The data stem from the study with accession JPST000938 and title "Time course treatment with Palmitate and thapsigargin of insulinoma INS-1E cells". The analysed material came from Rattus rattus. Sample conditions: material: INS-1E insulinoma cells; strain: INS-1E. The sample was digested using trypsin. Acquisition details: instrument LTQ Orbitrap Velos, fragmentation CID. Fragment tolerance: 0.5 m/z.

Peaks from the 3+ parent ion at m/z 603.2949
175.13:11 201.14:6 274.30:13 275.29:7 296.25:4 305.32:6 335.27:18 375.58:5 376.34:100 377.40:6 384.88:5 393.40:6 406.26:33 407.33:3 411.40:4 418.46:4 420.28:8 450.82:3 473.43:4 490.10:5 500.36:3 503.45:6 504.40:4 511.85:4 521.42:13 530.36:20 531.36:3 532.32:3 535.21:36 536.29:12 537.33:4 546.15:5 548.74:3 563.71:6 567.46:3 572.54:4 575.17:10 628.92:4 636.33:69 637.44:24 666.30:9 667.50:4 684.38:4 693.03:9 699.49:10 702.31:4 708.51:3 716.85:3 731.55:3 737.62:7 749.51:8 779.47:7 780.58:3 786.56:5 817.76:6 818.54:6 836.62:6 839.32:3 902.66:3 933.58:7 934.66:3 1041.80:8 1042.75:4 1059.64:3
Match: (itraq8)-APPESADSLTEAC(cam)R [99%]
Mods: an iTRAQ 8-plex tag on the N-terminus and carbamidomethylation on C13
Molecular formula: C67[13C]7H122N21[15N]O28S
Precursor mass error: -5.3 ppm
Matched intensity: 61%
Bonds covered: 11 of 13
Source protein: Huntingtin interacting protein 1 (Hip1, A0ABK0LGQ7)
Stretches of unproven order: P3-E4, A6-D7
Annotated peaks:
- 175.13: y(1)
- 335.27: y(2)
- 376.34: b(1)
- 377.40: b(1) M+1
- 406.26: y(3)
- 407.33: y(3) M+1
- 473.43: b(2)
- 511.85: y(9)(2+)
- 521.42: b(8)-H2O(2+)
- 530.36: b(8)(2+)
- 535.21: y(4)
- 536.29: y(4) M+1
- 636.33: y(5)
- 693.03: b(11)-H2O(2+)
- 699.49: b(4)
- 716.85: y(13)(2+)
- 749.51: y(6)
- 786.56: b(5)
- 836.62: y(7)
- 1059.64: b(8)